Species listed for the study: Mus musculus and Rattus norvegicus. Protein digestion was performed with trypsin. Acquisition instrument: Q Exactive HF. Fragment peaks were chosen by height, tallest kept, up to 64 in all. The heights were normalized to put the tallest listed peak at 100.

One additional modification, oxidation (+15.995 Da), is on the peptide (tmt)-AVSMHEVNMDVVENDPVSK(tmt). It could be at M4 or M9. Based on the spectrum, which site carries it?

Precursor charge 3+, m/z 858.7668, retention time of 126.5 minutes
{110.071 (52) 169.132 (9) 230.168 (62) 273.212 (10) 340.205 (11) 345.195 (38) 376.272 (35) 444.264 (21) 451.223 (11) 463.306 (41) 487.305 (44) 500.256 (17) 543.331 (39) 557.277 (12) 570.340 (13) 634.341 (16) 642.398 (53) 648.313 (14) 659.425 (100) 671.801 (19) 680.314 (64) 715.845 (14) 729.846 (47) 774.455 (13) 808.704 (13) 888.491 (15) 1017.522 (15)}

The peptide is (tmt)-AVSM(ox)HEVNMDVVENDPVSK(tmt), with the modification on M4. Ion(s) b7(2+) at 500.256, b8(2+) at 557.277 and b4 at 634.341: match for M4, no match for M9.

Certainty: secure
Ions assigned:
| m/z | ion |
|---|---|
| 110.07 | imm. H |
| 230.17 | whole tag |
| 273.21 | a1 |
| 376.27 | y1 |
| 463.31 | y2 |
| 487.31 | b3 |
| 500.26 | b7(2+) |
| 557.28 | b8(2+) |
| 570.34 | b4-64 |
| 634.34 | b4 |
| 642.40 | y4-17 |
| 659.43 | y4 |
| 671.80 | b10-17(2+) |
| 680.31 | b10(2+) |
| 729.85 | b11(2+) |
| 774.46 | y5 |
| 888.49 | y6 |
| 1017.52 | y7 |